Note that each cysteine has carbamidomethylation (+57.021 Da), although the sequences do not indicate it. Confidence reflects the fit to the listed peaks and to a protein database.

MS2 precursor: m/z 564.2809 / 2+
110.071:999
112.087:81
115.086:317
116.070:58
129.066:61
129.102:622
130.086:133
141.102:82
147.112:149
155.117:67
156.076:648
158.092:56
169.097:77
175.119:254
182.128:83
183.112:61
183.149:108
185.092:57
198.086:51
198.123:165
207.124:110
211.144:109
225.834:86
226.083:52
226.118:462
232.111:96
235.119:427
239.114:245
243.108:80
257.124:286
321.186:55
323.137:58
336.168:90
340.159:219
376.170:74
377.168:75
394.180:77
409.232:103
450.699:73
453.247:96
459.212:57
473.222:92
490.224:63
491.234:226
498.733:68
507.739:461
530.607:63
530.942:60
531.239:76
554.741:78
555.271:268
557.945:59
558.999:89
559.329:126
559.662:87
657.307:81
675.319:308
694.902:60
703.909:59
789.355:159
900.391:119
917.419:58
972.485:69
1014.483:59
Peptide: IPQNPSPHTH (firm, 99%)
Mods: none | Theoretical neutral mass: 1126.5520 Da | Mass error: -4.2 ppm | Matched intensity: 64% | Bonds covered: 8 of 9 | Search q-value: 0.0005 | Organism: Homo sapiens | Measured neutral mass: 1126.547 Da | Order not fixed by the main ion series: P5-S6
Ion assignments: 110.071 -> immonium H; 156.076 -> y1; 183.149 -> a2; 185.092 -> internal-PS; 198.123 -> internal-PQ-CO; 207.124 -> internal-PH-CO; 211.144 -> b2; 226.118 -> internal-PQ; 235.119 -> internal-PH; 239.114 -> y2-H2O; 243.108 -> internal-QN; 257.124 -> y2; 336.168 -> internal-PHT; 340.159 -> internal-PQN; 376.170 -> y3-H2O; 394.180 -> y3; 450.699 -> y8-NH3++; 453.247 -> b4; 459.212 -> y8++; 473.222 -> y4-H2O; 491.234 -> y4; 498.733 -> y9-H2O++; 507.739 -> y9++; 555.271 -> prec-H2O++; 657.307 -> y6-H2O; 675.319 -> y6; 789.355 -> y7; 900.391 -> y8-NH3; 917.419 -> y8; 972.485 -> b9

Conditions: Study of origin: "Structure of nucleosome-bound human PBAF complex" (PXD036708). organism=Homo sapiens. PBAF (expressed in Expi293F cells) mixed 1:1 with acetylated nucleosome plus ADP-BeF3, cross-linked with DSS, acetone precipitated, reduced, alkylated, trypsin digested, C18 desalted; EASY-nLC, Q Exactive DDA, pLink2 analysis. Recorded for this sample: strain: Expi293F; material: purified recombinant PBAF complex bound to acetylated nucleosome; treatment: DSS cross-linking with ADP-BeF3. Digestion protease: trypsin. Instrument: Q Exactive, HCD.